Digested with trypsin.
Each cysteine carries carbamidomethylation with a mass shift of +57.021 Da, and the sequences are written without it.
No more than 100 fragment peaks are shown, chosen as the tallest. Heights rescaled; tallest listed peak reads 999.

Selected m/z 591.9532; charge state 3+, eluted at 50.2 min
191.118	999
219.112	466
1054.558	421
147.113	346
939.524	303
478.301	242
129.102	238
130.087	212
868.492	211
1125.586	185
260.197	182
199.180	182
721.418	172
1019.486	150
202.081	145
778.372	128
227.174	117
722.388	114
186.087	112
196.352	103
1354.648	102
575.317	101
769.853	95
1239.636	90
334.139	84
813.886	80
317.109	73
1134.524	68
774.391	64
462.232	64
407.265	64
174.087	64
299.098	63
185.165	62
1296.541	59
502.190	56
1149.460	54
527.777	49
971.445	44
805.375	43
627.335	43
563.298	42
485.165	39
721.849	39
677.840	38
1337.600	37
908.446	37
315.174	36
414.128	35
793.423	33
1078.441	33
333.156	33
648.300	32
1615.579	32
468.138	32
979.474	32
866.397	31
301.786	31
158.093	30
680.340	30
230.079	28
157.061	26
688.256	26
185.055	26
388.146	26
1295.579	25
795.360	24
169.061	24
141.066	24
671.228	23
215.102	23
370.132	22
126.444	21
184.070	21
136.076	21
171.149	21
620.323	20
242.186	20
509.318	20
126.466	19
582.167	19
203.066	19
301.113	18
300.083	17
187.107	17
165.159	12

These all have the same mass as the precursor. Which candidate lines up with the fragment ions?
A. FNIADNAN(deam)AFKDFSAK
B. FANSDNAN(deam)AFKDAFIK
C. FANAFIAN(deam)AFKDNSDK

Which one? B, FANSDNAN(deam)AFKDAFIK. Tally of matched b and y ions: 2 for A, 20 for B and 5 for C.

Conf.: 99%
Fragment matches: 147.11 = y1 +K, 260.20 = y2 +I, 407.27 = y3 +F, 478.30 = y4 +A, 721.42 = y6 +KD, 868.49 = y7 +F, 939.52 = y8 +A, 1054.56 = y9 +N(deam), 527.78 = y9^2, 1125.59 = y10 +A, 563.30 = y10^2, 1239.64 = y11 +N, 620.32 = y11^2, 1354.65 = y12 +D, 677.84 = y12^2, 778.37 = y14^2 +NS, 813.89 = y15^2 +A, 219.11 = b2 +FA, 333.16 = b3 +N, 1296.54 = b12, 129.10 = y1-H2O, 130.09 = y1-NH3, 242.19 = y2-H2O, 575.32 = y5-H2O, 769.85 = y14-NH3^2, 805.38 = b15-H2O^2, 191.12 = a2, 158.09 = int. AN-CO, 174.09 = int. NS-CO, 184.07 = int. NS-H2O, 185.06 = int. SD-H2O, 186.09 = int. AN, 202.08 = int. NS, 203.07 = int. SD, 230.08 = int. DN, 299.10 = int. NSD-H2O, 301.11 = int. DNA, 317.11 = int. NSD, 334.14 = int. N(deam)AF, 388.15 = int. ANSD, 462.23 = int. N(deam)AFK